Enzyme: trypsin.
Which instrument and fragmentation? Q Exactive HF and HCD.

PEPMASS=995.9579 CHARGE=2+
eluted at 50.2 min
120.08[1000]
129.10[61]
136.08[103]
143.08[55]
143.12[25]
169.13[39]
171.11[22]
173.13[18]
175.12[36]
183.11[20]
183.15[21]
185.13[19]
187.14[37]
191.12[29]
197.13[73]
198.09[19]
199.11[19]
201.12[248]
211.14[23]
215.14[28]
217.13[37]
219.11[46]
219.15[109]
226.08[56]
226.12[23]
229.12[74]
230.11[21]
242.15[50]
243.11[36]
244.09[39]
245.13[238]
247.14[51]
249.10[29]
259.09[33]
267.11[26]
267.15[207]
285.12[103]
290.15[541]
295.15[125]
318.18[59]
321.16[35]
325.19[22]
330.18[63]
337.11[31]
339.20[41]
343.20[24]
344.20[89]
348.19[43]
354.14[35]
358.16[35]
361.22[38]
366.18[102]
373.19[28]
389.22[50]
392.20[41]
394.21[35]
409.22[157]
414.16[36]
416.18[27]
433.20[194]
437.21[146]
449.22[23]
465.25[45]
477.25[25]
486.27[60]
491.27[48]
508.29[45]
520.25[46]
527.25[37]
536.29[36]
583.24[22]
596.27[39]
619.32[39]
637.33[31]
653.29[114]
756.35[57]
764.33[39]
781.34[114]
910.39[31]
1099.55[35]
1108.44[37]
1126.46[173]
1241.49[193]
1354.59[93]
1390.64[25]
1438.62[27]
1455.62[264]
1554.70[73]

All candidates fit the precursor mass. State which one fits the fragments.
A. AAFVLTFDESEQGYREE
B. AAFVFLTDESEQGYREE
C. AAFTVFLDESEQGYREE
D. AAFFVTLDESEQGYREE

AAFFVTLDESEQGYREE, listed as D. Matching the b and y ions to the spectrum gives 10 for A, 12 for B, 11 for C and 15 for D.

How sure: very strong, 99%
Identified fragments: y3 = 433.20; y4 = 596.27; y5 = 653.29; y6 = 781.34; y7 = 910.39; y9 = 1126.46; y10 = 1241.49; y11 = 1354.59; y12 = 1455.62; y13 = 1554.70; b2 = 143.08; b3 = 290.15; b4 = 437.21; b5 = 536.29; b6 = 637.33; y2-H2O = 259.09; y3-NH3 = 416.18; y6-NH3 = 764.33; b6-H2O = 619.32; a4 = 409.22; a5 = 508.29; int VT-CO = 173.13; int VT-H2O = 183.11; int TL-CO = 187.14; int AF-CO = 191.12; int TL-H2O = 197.13; int VT = 201.12; int TL = 215.14; int AF = 219.11; int FV-CO = 219.15; int LD = 229.12; int FV = 247.14; int FF-CO = 267.15; int FF = 295.15; int FVT-H2O = 330.18; int FVT = 348.19; int LDE = 358.16; int AFF = 366.18; int FFV = 394.21; int YRE = 449.22; int AFFV = 465.25; imm. F = 120.08; imm. Y = 136.08